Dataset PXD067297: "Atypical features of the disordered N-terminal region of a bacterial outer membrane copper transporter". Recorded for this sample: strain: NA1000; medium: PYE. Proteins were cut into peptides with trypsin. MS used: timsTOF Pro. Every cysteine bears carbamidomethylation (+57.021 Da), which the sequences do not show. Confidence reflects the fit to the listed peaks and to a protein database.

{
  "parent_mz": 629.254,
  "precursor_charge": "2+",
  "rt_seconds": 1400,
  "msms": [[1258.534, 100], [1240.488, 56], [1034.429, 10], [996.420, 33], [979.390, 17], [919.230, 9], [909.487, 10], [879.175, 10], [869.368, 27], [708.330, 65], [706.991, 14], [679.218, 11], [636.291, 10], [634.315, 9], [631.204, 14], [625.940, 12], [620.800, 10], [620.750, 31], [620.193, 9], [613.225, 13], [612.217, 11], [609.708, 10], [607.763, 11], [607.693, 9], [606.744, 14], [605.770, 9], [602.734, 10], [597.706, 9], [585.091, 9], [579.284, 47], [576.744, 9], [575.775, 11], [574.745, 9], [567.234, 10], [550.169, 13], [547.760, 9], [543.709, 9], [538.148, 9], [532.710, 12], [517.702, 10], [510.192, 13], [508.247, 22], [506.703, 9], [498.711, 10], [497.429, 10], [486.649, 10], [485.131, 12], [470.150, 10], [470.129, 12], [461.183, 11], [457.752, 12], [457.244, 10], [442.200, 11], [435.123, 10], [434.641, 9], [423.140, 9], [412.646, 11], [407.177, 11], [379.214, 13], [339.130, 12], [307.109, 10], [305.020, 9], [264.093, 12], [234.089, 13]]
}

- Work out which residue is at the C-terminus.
  Arginine [R].

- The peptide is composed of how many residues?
  It has 10 residues.

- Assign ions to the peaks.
  y3 +GFR (379.214), y4 +E (508.247), y5 +A (579.284), y6 +E (708.330), y8 +QC (996.420), y8^2+ (498.711), b4 (550.169), b5 +E (679.218), y8-17 (979.390), a2 (234.089), precursor-17^2+ (620.750)

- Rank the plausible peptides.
  CTQCEAEGFR
Match confidence: near certain, 99%
Next best: none

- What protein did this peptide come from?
  Aminopeptidase N (pepN, P37893), residues 120 to 129.

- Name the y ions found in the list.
  y3, y4, y5, y6 and y8.

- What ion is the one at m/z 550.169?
  For m/z 550.169, the assignment is b4: the first 4 residues (CTQC), charge 1+.

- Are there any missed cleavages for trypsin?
  Missed cleavages: none.